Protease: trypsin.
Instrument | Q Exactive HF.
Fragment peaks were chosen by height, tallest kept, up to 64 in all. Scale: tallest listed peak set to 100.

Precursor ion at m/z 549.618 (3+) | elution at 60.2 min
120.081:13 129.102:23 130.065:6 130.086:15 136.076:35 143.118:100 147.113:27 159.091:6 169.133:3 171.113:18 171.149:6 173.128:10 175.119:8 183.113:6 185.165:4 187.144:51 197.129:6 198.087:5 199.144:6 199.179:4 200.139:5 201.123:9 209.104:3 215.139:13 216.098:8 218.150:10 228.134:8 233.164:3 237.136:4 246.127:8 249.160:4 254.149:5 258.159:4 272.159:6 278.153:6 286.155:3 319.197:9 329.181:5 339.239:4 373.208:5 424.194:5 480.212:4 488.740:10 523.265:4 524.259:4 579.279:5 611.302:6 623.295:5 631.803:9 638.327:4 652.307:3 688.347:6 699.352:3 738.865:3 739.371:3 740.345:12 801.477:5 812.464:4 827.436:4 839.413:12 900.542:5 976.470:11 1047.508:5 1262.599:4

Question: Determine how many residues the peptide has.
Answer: Number of residues: 15.

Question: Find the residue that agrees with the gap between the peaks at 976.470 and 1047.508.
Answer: The interval measures 71.038 and matches alanine (A), residue mass 71.037.

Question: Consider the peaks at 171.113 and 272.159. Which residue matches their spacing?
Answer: The spacing comes out at 101.046. That corresponds to threonine (T), residue mass 101.048.

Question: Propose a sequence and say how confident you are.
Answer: GITINTAHVEYETAK (confident)

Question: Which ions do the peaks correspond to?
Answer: 129.102 -> y1-H2O, 130.086 -> y1-NH3, 136.076 -> imm. Y, 143.118 -> a2, 147.113 -> y1, 171.113 -> b2, 187.144 -> int. IT-CO, 197.129 -> int. IT-H2O, 198.087 -> int. NT-H2O, 200.139 -> y2-H2O, 201.123 -> y2-NH3, 209.104 -> int. AH, 215.139 -> int. IT, 216.098 -> int. NT, 218.150 -> y2, 228.134 -> int. IN, 237.136 -> int. HV, 254.149 -> b3-H2O, 272.159 -> b3, 319.197 -> y3, 329.181 -> int. TIN, 424.194 -> int. NTAH, 488.740 -> y8²⁺, 524.259 -> y9²⁺, 611.302 -> y5, 623.295 -> y11-NH3²⁺, 631.803 -> y11²⁺, 688.347 -> y12²⁺, 738.865 -> y13²⁺, 739.371 -> y13²⁺ iso1, 740.345 -> y6, 839.413 -> y7, 976.470 -> y8, 1047.508 -> y9, 1262.599 -> y11

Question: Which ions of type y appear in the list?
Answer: y1, y2, y3, y5, y6, y7, y8, y9, y11, y12 and y13.

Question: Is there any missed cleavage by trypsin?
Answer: Zero.

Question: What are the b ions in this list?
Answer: b2 and b3.